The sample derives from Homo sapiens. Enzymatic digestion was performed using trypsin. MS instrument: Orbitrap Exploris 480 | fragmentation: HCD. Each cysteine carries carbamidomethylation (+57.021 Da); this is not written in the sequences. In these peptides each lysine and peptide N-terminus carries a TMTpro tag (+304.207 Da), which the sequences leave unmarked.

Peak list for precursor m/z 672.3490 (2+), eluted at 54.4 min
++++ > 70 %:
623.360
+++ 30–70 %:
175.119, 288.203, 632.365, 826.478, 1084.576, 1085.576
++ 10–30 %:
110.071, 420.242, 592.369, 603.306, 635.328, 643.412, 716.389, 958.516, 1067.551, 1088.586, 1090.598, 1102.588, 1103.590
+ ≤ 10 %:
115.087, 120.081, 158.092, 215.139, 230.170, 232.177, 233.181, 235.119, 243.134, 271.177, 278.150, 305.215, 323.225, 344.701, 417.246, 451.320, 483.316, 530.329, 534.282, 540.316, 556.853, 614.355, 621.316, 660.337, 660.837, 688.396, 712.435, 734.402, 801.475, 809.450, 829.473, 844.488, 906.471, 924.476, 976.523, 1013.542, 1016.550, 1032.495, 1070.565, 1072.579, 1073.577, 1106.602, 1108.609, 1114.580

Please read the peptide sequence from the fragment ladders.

A neutral mass of 1342.683 Da follows from the precursor at m/z 672.3490 with charge 2+.

For the y series, read from the C-terminus and start from water plus a proton (19.018):
y1 175.119: +156.101 = R
y2 288.203: +113.084 = L/I
y3 417.246: +129.043 = E
y4 530.329: +113.083 = L/I
y5 643.412: +113.083 = L/I
From: last y ion; to: whole peptide (MH+); difference: 700.28 = an unread stretch

Reading from the N-terminal end, the b series starts at a proton (1.007):
b1 420.242: +419.235 = D with the terminal +304.21
b2 534.282: +114.040 = N

Between the cleavages of b 534.282 and y 643.412, by the precursor mass: 167.00 = S(+79.97)

Match = DNS[Phospho]ILEIR, mass (calc.) = 1342.682 Da. The masses do not tell L from I, so that choice is not read from the ladders.

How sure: confident
Fragment ions: 158.092: y(1)-NH3 | 175.119: y(1) | 215.139: int(LE-CO) | 243.134: int(LE) | 271.177: y(2)-NH3 | 288.203: y(2) | 305.215: whole tag | 417.246: y(3) | 420.242: b(1) | 530.329: y(4) | 534.282: b(2) | 603.306: b(3)-H3PO4 | 623.360: p-H3PO4(2+) | 643.412: y(5) | 712.435: y(6)-H3PO4 | 716.389: b(4)-H3PO4 | 826.478: y(7)-H3PO4 | 829.473: b(5)-H3PO4 | 958.516: b(6)-H3PO4